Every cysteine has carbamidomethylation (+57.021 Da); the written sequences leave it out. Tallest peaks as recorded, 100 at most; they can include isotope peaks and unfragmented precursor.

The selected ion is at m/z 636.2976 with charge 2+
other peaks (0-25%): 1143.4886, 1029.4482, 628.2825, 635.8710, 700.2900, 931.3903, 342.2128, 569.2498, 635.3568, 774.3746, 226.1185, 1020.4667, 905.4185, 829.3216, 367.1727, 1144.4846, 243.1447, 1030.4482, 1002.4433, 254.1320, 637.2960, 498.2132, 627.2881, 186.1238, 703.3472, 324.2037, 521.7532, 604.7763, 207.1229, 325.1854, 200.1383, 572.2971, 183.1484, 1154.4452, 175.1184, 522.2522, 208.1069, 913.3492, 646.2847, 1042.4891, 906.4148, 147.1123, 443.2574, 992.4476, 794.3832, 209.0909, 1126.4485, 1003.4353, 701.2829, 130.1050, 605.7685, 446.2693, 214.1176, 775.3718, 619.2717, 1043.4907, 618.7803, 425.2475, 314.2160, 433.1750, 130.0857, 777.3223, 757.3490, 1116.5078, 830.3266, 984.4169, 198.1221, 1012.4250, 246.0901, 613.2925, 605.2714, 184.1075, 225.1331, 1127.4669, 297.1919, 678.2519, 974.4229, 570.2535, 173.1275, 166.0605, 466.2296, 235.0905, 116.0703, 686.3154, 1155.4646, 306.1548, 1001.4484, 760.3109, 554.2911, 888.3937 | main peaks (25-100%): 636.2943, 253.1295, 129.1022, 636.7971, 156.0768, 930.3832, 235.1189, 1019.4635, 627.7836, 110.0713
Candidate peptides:
- KNVTEMAMNPH	0.99
Mods: none; Elemental formula: C52H86N16O17S2; Monoisotopic mass: 1270.5798 Da; Explained intensity: 74%; Cleavages seen: 10 of 10; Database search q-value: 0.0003; Organism: Homo sapiens; Measured neutral mass: 1270.581 Da; Cleavage: one end was not made by the enzyme; Order not shown by the fragments: none
Fragment assignments: {"156.0768": "y1", "253.1295": "y2", "367.1727": "y3", "498.2132": "y4", "569.2498": "y5", "700.2900": "y6", "829.3216": "y7", "930.3832": "y8", "1029.4482": "y9", "1143.4886": "y10", "243.1447": "b2", "342.2128": "b3", "443.2574": "b4", "572.2971": "b5", "703.3472": "b6", "774.3746": "b7", "905.4185": "b8", "1019.4635": "b9", "1116.5078": "b10", "235.1189": "y2-H2O", "913.3492": "y8-NH3", "1012.4250": "y9-NH3", "225.1331": "b2-H2O", "226.1185": "b2-NH3", "324.2037": "b3-H2O", "325.1854": "b3-NH3", "425.2475": "b4-H2O", "554.2911": "b5-H2O", "686.3154": "b6-NH3", "757.3490": "b7-NH3", "888.3937": "b8-NH3", "1001.4484": "b9-H2O", "1002.4433": "b9-NH3", "314.2160": "a3", "627.2881": "parent-H2O^2", "627.7836": "parent-NH3^2", "636.2943": "parent^2", "186.1238": "internal-NV-CO", "214.1176": "internal-NV", "246.0901": "internal-MN", "433.1750": "internal-TEMA", "110.0713": "immonium H", "254.1320": "y2+i", "570.2535": "y5+i", "628.2825": "parent-NH3^2+i", "636.7971": "parent^2+i", "637.2960": "parent^2+2i", "775.3718": "b7+i", "830.3266": "y7+i", "906.4148": "b8+i", "931.3903": "y8+i", "1020.4667": "b9+i", "1030.4482": "y9+i", "1144.4846": "y10+i"}

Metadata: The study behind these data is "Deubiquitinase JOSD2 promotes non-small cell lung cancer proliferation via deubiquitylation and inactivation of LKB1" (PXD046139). The biological material was derived from Homo sapiens. Sample conditions: material: cell lysate affinity pull-down. Digestion of the proteins employed trypsin. Note that the data were acquired on Q Exactive Plus with HCD fragmentation.